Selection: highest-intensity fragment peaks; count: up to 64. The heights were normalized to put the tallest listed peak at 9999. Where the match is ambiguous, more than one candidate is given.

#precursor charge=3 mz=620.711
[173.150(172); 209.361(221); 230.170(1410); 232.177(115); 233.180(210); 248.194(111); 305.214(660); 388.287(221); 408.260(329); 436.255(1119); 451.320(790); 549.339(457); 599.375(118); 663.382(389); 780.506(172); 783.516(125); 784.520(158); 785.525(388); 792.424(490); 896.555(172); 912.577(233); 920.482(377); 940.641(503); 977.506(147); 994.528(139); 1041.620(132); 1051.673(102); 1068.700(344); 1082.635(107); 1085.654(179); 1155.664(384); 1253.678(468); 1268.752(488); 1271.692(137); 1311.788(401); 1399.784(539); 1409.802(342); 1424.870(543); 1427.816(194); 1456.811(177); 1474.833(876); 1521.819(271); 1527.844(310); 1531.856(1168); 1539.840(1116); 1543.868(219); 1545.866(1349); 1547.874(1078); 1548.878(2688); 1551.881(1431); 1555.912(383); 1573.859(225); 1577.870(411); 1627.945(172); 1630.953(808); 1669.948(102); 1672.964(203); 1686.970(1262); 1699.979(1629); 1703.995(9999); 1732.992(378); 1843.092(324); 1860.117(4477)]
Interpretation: [+304.2071]-MLNEQGK[+304.2071]K[+304.2071]
Confidence in the match: good
Modified residues: a TMTpro tag on the N-terminus, a TMTpro tag on K7 and a TMTpro tag on K8; Chemical formula: C63[13C]21H145N15[15N]6O22S; Calculated monoisotopic mass: 1859.1120 Da; Matched intensity: 26%; Cleavages seen: 7 of 7; From protein: NAD(P) transhydrogenase, mitochondrial (LOC103052898, A0A9F2NHG5); Species: Python bivittatus; Measured neutral mass: 1859.111 Da; Stretches of unproven order: none
Assignments: tag ion at 305.214 | a1 at 408.260 | b1 at 436.255 | y1 at 451.320 | b2 at 549.339 | y5++ at 599.375 | b3 at 663.382 | b4 at 792.424 | b5 at 920.482 | y3 at 940.641 | b6 at 977.506 | y4-NH3 at 1051.673 | y4 at 1068.700 | y6 at 1311.788 | b7 at 1409.802 | y7 at 1424.870 | p at 1860.117

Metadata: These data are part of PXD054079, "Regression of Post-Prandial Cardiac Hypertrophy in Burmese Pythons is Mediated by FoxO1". The sample derives from Python bivittatus. Recorded for this sample: material: heart ventricle tissue; mixed: pooled feeding timepoints (TMT multiplex). For digestion, trypsin was used. Instrument of acquisition: Q Exactive HF-X. These are deconvoluted peaks, so an ion of higher charge, the precursor included, can appear at its 1+ m/z.